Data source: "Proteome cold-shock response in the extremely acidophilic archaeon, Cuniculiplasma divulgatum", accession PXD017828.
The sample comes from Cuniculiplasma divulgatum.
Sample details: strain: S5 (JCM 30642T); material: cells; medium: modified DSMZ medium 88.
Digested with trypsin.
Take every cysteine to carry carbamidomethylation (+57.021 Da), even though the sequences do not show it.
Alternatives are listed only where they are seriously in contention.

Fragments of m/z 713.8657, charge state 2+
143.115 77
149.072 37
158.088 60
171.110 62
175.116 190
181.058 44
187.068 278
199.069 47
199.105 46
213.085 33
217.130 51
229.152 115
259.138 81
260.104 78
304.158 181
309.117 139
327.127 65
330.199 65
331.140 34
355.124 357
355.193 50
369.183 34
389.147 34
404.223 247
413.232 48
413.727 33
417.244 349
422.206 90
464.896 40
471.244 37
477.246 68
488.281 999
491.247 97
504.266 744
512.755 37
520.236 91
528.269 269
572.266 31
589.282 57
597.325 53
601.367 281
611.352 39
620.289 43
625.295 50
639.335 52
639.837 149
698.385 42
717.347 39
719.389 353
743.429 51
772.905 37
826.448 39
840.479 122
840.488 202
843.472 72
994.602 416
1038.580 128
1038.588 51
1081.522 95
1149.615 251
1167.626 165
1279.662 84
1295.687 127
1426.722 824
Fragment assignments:
743.429	y6
840.479	y7 +P
1038.580	y9 +PT
1167.626	y10 +E
1295.687	y11 +Q
260.104	b2 +MQ
389.147	b3 +E
355.193	y3-H2O
1149.615	y10-H2O
639.335	y11-H2O++
639.837	y11-NH3++
1426.722	p
Possible peptides:
  MQEPTPIKEEPK 0.90
Precursor error: -0.4 ppm
Backbone bonds with an ion: 5 of 11
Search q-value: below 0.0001
Observed mass: 1425.717 Da
Order taken from the database: P4-T5, I7-K12